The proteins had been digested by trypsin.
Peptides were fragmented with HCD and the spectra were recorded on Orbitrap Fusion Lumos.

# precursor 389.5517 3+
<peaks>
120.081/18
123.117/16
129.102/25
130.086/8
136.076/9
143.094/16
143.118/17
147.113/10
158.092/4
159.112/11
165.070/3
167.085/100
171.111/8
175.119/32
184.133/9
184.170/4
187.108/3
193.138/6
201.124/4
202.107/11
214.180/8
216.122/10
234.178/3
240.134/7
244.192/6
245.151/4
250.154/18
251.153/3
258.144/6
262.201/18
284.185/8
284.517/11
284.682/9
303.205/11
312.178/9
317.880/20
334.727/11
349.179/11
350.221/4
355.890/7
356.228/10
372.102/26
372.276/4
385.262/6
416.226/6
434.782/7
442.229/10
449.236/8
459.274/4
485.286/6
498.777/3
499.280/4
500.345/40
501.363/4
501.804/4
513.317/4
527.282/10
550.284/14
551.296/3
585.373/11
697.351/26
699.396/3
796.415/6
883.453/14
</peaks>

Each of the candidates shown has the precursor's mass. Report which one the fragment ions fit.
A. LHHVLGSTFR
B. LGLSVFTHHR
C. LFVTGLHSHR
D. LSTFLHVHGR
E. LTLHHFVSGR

The peptide is LGLSVFTHHR (B). Matched b and y ions: 3 for A, 12 for B, 3 for C, 5 for D and 2 for E.

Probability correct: 99%
Ion assignments: 120.081 [immonium F]; 143.118 [a2]; 158.092 [y1-NH3]; 171.111 [b2]; 175.119 [y1]; 240.134 [internal GLS-H2O]; 258.144 [internal GLS]; 312.178 [y2]; 349.179 [y5 2+]; 442.229 [y7 2+]; 449.236 [y3]; 498.777 [y8 2+]; 499.280 [y8 2+ isotope]; 527.282 [y9 2+]; 550.284 [y4]; 697.351 [y5]; 796.415 [y6]; 883.453 [y7]